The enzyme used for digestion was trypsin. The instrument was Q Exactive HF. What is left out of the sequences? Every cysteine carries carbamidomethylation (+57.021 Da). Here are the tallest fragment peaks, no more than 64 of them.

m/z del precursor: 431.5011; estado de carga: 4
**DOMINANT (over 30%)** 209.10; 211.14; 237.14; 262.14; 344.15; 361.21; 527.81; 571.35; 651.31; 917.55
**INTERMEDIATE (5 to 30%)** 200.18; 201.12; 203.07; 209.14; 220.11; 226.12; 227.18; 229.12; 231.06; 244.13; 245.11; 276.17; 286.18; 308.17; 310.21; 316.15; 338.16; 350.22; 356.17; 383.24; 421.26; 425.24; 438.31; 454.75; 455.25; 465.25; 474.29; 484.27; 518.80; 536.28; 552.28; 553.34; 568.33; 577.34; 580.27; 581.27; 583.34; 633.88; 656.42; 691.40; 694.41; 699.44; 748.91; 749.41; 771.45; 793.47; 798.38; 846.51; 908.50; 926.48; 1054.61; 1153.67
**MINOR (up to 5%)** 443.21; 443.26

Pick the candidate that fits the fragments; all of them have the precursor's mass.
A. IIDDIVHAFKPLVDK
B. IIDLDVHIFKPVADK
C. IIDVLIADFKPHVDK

The peptide is IIDDIVHAFKPLVDK (A). Matching the b and y ions to the spectrum gives 17 for A, 9 for B and 5 for C.

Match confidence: firm, 99%
Ion assignments:
- 262.14: y2
- 361.21: y3
- 474.29: y4
- 571.35: y5
- 286.18: y5++
- 699.44: y6
- 350.22: y6++
- 846.51: y7
- 917.55: y8
- 1054.61: y9
- 527.81: y9++
- 1153.67: y10
- 577.34: y10++
- 633.88: y11++
- 691.40: y12++
- 748.91: y13++
- 227.18: b2
- 244.13: y2-H2O
- 245.11: y2-NH3
- 518.80: y9-H2O++
- 568.33: y10-H2O++
- 201.12: int ID-CO
- 203.07: int DD-CO
- 209.10: int HA
- 209.14: int VH-CO
- 211.14: int PL
- 229.12: int ID
- 231.06: int DD
- 237.14: int VH
- 276.17: int FK
- 308.17: int VHA
- 310.21: int PLV
- 344.15: int IDD
- 356.17: int HAF
- 421.26: int IVHA
- 425.24: int PLVD
- 438.31: int KPLV
- 443.21: int DDIV
- 465.25: int DIVH
- 484.27: int HAFK
- 749.41: y13++ M+1